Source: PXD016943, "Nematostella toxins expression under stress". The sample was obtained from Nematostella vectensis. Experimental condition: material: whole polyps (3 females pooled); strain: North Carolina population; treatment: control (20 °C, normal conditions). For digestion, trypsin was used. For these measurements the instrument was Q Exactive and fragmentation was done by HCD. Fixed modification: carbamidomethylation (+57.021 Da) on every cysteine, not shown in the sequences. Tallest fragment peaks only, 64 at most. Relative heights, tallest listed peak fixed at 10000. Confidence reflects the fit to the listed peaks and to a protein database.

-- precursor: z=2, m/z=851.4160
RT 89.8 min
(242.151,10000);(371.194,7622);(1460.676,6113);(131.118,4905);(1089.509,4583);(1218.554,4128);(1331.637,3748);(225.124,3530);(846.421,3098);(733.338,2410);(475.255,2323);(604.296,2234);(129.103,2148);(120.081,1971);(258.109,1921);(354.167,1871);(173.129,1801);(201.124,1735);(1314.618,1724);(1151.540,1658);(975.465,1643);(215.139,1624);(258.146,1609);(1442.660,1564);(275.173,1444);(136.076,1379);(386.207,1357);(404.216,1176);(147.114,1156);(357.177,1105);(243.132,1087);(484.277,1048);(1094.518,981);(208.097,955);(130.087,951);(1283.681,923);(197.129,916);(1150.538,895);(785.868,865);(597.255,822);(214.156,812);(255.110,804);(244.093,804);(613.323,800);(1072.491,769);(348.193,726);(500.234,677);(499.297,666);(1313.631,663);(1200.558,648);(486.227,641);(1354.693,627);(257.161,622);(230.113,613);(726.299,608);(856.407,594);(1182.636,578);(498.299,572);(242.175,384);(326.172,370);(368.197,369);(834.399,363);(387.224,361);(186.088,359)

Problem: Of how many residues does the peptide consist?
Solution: Residue count: 14.

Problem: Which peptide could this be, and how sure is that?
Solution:
1) LQELENELEEAEQK [0.99]

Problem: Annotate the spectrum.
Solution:
129.10,y1-H2O
130.09,y1-NH3
147.11,y1
214.16,a2
225.12,b2-NH3
230.11,int(QE-CO)
242.15,b2
244.09,int(EN)
257.16,y2-H2O
258.11,int(QE)
258.15,y2-NH3
275.17,y2
354.17,b3-NH3
357.18,int(LEN)
371.19,b3
386.21,y3-H2O
404.22,y3
475.26,y4
484.28,b4
500.23,int(QELE)
604.30,y5
613.32,b5
733.34,y6
785.87,y13-H2O 2+
846.42,y7
856.41,b7
975.47,y8
1072.49,y9-NH3
1089.51,y9
1218.55,y10
1313.63,y11-H2O
1314.62,y11-NH3
1331.64,y11
1442.66,y12-H2O
1460.68,y12

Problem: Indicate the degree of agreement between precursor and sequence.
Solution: Theory gives m/z 851.4125; the error is then +4.1 ppm.